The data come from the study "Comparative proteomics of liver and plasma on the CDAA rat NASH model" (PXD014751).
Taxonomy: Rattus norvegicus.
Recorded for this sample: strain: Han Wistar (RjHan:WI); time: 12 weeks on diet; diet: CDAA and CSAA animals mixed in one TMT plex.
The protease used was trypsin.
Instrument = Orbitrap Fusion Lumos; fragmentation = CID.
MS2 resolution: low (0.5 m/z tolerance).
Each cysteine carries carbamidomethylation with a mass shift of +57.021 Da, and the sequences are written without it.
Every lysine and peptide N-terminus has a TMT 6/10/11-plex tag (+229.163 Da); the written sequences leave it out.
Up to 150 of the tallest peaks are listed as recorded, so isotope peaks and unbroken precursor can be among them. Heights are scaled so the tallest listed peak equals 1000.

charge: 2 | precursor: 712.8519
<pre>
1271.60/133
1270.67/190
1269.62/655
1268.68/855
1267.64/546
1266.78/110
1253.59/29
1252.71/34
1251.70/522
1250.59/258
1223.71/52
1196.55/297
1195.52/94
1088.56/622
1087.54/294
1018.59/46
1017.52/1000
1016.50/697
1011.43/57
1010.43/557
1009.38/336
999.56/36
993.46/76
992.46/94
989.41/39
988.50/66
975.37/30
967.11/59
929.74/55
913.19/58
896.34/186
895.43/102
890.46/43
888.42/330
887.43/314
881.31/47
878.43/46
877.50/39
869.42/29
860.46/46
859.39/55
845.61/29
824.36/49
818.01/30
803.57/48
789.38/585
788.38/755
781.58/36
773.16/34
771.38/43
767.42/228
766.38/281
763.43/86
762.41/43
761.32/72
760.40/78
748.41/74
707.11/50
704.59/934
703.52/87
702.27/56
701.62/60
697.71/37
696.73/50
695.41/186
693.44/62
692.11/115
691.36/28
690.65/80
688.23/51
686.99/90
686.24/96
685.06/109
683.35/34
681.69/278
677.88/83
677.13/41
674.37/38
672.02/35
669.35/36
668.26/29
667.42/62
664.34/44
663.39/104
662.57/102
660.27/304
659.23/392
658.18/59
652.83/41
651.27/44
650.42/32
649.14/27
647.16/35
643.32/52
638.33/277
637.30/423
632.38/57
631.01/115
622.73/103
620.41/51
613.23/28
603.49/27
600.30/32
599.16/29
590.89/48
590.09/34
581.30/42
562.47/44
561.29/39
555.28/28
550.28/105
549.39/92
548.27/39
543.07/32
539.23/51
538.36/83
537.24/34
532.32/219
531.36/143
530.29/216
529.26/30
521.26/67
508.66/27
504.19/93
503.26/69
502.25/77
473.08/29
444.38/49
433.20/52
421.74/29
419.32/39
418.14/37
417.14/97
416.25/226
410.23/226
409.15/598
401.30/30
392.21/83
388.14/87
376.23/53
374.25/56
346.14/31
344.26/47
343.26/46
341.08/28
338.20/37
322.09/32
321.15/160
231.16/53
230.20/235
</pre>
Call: WNEEVEAYR (secure)
Mods: only the fixed ones | Molecular formula: C61[13C]4H94N15[15N]O20 | Precursor mass error: -3.0 ppm | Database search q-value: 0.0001 | Protein match: Apolipoprotein A-I (Apoa1, P04639) | Location: 131-139 | Measured neutral mass: 1423.689 Da
Fragment assignments: 321.15 = y2-NH3, 338.20 = y2, 392.21 = y3-NH3, 409.15 = y3, 410.23 = y3 iso1, 416.25 = b1, 502.25 = a2, 521.26 = y4-NH3, 530.29 = b2, 538.36 = y4, 637.30 = y5, 659.23 = b3, 748.41 = y6-H2O, 766.38 = y6, 771.38 = b4-NH3, 788.38 = b4, 869.42 = b5-H2O, 877.50 = y7-H2O, 878.43 = y7-NH3, 887.43 = b5, 895.43 = y7, 992.46 = y8-NH3, 993.46 = y8-NH3 iso1, 1009.38 = y8, 1016.50 = b6, 1087.54 = b7, 1250.59 = b8